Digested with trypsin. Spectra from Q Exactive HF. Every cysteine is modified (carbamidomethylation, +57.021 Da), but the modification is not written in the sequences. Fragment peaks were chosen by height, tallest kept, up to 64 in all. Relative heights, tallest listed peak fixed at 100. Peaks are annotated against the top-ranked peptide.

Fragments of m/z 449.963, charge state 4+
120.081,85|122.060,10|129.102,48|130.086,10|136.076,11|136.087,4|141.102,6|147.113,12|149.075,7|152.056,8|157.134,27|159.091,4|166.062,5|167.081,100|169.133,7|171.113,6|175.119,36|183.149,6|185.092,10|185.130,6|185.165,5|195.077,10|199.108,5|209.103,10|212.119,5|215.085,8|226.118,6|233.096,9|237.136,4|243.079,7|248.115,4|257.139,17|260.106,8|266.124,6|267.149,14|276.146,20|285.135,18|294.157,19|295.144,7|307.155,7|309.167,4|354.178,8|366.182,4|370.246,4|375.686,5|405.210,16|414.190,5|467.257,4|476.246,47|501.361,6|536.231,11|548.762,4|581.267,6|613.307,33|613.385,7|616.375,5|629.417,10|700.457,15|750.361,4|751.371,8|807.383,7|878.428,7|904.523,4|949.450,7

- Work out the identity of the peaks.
  175.119 = y1; 405.210 = y3; 476.246 = y4; 613.307 = y5; 307.155 = y5++; 750.361 = y6; 375.686 = y6++; 807.383 = y7; 878.428 = y8; 949.450 = y9; 548.762 = y10++; 366.182 = y10+++; 243.079 = b2-H2O; 536.231 = b5-H2O; 233.096 = a2; 266.124 = int AGH; 294.157 = int GVH; 120.081 = F immonium

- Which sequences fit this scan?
  1) EMGVHFFAAGHHATER, probability 0.99

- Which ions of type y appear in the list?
  y1, y3, y4, y5, y6, y7, y8, y9 and y10.